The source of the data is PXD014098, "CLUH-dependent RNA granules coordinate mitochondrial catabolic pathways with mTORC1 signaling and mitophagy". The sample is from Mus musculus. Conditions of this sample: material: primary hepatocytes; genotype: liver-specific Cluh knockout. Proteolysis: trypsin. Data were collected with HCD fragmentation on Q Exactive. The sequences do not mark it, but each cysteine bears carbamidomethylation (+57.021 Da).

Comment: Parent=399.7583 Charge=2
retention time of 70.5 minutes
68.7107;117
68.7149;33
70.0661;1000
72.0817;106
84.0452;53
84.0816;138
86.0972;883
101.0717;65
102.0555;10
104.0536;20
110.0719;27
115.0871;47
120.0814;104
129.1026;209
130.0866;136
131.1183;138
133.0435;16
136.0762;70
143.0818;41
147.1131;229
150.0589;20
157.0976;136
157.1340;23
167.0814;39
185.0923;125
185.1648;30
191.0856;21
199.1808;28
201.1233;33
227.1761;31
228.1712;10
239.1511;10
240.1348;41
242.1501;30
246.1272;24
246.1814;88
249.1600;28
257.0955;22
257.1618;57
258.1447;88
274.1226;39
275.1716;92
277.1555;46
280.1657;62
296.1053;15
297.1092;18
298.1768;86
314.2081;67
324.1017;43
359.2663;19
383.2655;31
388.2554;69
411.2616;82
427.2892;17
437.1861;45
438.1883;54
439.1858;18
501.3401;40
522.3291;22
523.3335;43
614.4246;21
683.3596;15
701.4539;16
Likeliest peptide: PSLLIQK
Chance of being right: 0.90
Runners-up: none in contention
Molecular formula: C37H67N9O10 | Precursor error: +1.2 ppm | Share of listed intensity explained: 73% | Measured neutral mass: 797.502 Da | Order not fixed by the main ion series: none
Assignments:
70.0661  imm P
84.0452  imm Q-NH3
84.0816  imm K-NH3
86.0972  imm L/I
101.0717  imm Q
129.1026  y(1)-H2O+
130.0866  y(1)-NH3+
147.1131  y(1)+
157.0976  a(2)+
167.0814  b(2)-H2O+
185.0923  b(2)+
199.1808  int LL-CO
201.1233  int SL
227.1761  int LL
242.1501  int IQ
257.1618  y(2)-H2O+
258.1447  y(2)-NH3+
275.1716  y(2)+
280.1657  b(3)-H2O+
298.1768  b(3)+
314.2081  int SLL
383.2655  a(4)+
388.2554  y(3)+
411.2616  b(4)+
427.2892  int SLLI
501.3401  y(4)+
614.4246  y(5)+
701.4539  y(6)+